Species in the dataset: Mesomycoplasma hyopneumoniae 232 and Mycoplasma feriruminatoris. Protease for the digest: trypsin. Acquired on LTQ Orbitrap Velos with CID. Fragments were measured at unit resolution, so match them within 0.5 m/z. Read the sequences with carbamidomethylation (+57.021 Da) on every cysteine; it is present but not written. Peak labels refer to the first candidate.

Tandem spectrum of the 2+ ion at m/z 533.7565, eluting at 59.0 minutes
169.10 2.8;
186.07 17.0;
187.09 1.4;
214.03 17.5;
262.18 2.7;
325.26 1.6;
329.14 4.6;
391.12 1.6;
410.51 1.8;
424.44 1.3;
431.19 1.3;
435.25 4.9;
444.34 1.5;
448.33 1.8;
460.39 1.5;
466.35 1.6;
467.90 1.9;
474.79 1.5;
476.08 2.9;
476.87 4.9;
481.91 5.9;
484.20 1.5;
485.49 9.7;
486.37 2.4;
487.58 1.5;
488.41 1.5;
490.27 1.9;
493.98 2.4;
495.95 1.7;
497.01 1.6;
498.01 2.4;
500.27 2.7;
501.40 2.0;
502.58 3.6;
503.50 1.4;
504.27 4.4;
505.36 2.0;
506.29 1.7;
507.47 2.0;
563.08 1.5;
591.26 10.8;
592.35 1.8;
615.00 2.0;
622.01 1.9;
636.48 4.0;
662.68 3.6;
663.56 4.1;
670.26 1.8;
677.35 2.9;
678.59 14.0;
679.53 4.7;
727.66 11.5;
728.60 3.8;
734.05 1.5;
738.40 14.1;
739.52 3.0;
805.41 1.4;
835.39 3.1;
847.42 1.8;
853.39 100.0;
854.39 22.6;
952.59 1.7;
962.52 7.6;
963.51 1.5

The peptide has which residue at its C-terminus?
The residue is lysine (K).

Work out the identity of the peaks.
262.18 -> y2 +DK; 504.27 -> y4 +LE; 591.26 -> y5 +S; 738.40 -> y6 +F; 853.39 -> y7 +D; 476.87 -> y8 2+ +V; 214.03 -> b2 +NV; 329.14 -> b3 +D; 476.08 -> b4 +F; 835.39 -> y7-H2O; 186.07 -> a2; 505.36 -> y4 isotope; 592.35 -> y5 isotope; 739.52 -> y6 isotope; 854.39 -> y7 isotope

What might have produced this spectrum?
NVDFSLEDK
Posterior probability: 99%

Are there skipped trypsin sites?
There are none.